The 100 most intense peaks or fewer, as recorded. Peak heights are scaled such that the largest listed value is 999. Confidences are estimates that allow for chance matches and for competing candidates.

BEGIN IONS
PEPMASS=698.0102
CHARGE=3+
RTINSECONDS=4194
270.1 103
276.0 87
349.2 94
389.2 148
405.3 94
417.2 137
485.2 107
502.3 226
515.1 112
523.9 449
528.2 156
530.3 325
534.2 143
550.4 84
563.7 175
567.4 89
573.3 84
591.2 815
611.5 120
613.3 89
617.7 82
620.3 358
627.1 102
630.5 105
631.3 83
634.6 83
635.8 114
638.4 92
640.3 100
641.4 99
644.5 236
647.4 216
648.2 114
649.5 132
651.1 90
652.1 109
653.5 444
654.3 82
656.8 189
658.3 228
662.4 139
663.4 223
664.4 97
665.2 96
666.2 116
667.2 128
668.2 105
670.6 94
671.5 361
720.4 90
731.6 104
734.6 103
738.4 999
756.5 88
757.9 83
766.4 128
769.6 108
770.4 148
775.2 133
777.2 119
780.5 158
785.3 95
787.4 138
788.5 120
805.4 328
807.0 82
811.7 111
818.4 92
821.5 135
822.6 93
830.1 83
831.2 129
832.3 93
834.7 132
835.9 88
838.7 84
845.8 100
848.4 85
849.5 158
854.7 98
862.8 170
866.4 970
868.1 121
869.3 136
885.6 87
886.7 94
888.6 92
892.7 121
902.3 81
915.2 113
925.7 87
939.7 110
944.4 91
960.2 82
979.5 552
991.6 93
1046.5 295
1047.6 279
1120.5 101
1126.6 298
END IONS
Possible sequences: {"NMANLSGVN[Deamidated]GSPQSALDFIR": "95%"}
Molecular formula: C88H142N26O31S
Theoretical neutral mass: 2091.0055 Da
Precursor error: +1.6 ppm
Cleavages seen: 10 of 19
Neutral mass: 2091.009 Da
Labelled peaks: 550.4 [y4], 663.4 [y5], 734.6 [y6], 821.5 [y7], 567.4 [y10²⁺], 653.5 [y12²⁺], 731.6 [y14²⁺], 888.6 [y17²⁺], 787.4 [b8], 902.3 [b9], 523.9 [b11²⁺], 613.3 [b6-H2O], 1046.5 [b11 or y9], 664.4 [y5 isotope], 822.6 [y7 isotope]

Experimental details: Organisms in this study: Mus musculus and Rattus norvegicus. Sample details: material: brain membrane fraction; treatment: affinity purification with anti-TAFA1; method: Orbitrap Elite, CID top10. Digestion protease: trypsin. MS/MS fragmentation: CID. Fragment tolerance: 0.5 m/z.